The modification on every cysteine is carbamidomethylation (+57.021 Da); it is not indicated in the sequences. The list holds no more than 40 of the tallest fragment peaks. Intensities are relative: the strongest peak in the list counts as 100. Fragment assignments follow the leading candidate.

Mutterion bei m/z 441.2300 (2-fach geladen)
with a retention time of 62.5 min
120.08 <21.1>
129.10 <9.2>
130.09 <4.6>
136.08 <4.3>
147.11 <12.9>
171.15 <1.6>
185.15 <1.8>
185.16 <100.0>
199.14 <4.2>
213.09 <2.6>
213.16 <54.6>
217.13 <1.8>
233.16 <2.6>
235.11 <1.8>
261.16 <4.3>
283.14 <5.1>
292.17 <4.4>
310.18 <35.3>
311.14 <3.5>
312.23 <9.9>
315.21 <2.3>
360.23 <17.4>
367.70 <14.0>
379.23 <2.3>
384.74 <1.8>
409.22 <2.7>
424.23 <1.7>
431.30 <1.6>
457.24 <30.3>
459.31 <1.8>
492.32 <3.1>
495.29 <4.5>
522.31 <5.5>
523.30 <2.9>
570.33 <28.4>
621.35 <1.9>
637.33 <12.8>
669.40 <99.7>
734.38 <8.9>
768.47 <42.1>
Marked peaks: 409.22 is y3+, 522.31 is y4+, 637.33 is y5+, 734.38 is y6+, 367.70 is y6++, 217.13 is a2+, 120.08 is immonium F
Best match: FPDLFSR
Match confidence: more likely than not, 75%
Lower-ranked matches: something else (less likely, 25%)
Observed mass: 880.445 Da

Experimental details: Taxon: Mus musculus. Nuclear/cytoplasmic protein kit extraction, sonication, acetone precipitation, trypsin digestion, DTT/IAA; nanoLC (EASY-nLC 1200, 25 cm C18, 90 min gradient) on Orbitrap Exploris 480 with FAIMS (-45/-65 V), DDA top-25 HCD. Conditions of this sample: material: primary myoblasts; genotype: floxed control (Tnf flox); time: 2 days differentiation; extract: cytoplasmic protein fraction. The protease used was trypsin. Instrument = Orbitrap Exploris 480; fragmentation = HCD.